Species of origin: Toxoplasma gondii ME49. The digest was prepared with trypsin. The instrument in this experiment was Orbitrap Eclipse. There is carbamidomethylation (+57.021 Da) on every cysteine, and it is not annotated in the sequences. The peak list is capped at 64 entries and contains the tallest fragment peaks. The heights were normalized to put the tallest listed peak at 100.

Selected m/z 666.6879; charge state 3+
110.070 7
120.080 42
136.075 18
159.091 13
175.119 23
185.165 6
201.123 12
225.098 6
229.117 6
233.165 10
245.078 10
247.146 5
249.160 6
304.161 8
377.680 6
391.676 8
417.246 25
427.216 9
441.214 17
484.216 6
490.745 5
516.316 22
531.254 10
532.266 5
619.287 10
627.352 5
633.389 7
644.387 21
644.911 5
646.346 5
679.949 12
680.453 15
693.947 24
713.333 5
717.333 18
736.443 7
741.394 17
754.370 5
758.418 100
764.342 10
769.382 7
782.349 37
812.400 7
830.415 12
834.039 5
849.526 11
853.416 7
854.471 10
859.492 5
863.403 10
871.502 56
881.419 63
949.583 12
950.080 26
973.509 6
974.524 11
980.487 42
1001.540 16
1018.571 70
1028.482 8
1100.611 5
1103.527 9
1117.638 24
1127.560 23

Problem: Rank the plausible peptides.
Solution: APHSPEYVVFLNQVLER
Match confidence: 0.99

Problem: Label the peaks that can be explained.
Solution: {"110.07": "Imm-H", "120.08": "Imm-F", "136.08": "Imm-Y", "175.12": "y1", "225.10": "internal-HS", "247.15": "internal-VF", "304.16": "y2", "391.68": "b7++", "417.25": "y3", "441.21": "b8++", "490.75": "b9++", "516.32": "y4", "619.29": "b6", "627.35": "y5-NH3", "741.39": "y6-NH3", "758.42": "y6", "764.34": "b7-H2O", "782.35": "b7", "854.47": "y7-NH3", "863.40": "b8-H2O", "871.50": "y7", "881.42": "b8", "980.49": "b9", "1001.54": "y8-NH3", "1018.57": "y8", "1100.61": "y9-NH3", "1117.64": "y9", "1127.56": "b10"}

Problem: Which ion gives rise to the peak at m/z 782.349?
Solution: The peak at m/z 782.349 is b7: the first 7 residues (APHSPEY), charge 1+.